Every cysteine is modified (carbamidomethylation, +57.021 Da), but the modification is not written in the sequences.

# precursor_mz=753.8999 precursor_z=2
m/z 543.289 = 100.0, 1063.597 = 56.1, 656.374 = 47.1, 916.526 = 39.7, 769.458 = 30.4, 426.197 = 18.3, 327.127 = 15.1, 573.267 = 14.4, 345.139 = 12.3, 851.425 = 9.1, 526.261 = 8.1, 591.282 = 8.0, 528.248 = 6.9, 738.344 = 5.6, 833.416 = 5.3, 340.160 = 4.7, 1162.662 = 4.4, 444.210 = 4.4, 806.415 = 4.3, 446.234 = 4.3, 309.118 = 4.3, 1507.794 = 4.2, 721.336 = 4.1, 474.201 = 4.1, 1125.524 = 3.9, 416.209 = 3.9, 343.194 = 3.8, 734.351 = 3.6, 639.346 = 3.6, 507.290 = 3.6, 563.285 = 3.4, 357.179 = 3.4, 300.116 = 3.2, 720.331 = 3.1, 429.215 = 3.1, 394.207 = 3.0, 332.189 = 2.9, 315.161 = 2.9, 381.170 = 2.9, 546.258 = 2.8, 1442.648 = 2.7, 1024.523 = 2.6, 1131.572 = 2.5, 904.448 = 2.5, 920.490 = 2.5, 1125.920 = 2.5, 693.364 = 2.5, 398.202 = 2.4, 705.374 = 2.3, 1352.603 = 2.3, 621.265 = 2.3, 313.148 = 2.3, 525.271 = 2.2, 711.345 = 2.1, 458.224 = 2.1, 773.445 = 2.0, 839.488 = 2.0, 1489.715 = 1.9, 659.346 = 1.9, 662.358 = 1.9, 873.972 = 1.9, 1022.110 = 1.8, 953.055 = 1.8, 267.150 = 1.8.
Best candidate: GDATVFFILPNQGK
Match probability: 0.99
Other contenders: none close
Mass error: -1.7 ppm
Explained intensity: 77%
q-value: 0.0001
Protein match: Kallistatin (SERPINA4, P29622)
Residues: 272-285
Measured neutral mass: 1505.785 Da
Residues whose order the peaks leave open: G1-T4, Q12-K14
Assigned peaks:
b4-H2O 327.127
y3 332.189
int. PNQ 340.160
b4 345.139
b5-H2O 426.197
y4-NH3 429.215
b5 444.210
y4 446.234
y5-NH3 526.261
y5 543.289
a6 563.285
b6-H2O 573.267
b6 591.282
y6-NH3 639.346
y6 656.374
b7-H2O 720.331
b7 738.344
y7 769.458
b8-H2O 833.416
b8 851.425
y8 916.526
y9 1063.597
y10 1162.662

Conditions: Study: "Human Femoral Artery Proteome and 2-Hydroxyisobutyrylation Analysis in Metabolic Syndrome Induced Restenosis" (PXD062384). The sample originates from Homo sapiens. Tissue ground in liquid nitrogen, lysed in Triton X-100 buffer with protease inhibitors, acetone precipitated, trypsin digested, reduced and alkylated, desalted on Strata X SPE; Khib peptide enrichment for the modification analysis; timsTOF Pro LC-MS/MS. Cleaved with trypsin. The measurements were made on timsTOF Pro. The peak lists were processed by MaxQuant, which moves fragments of known charge to their 1+ m/z.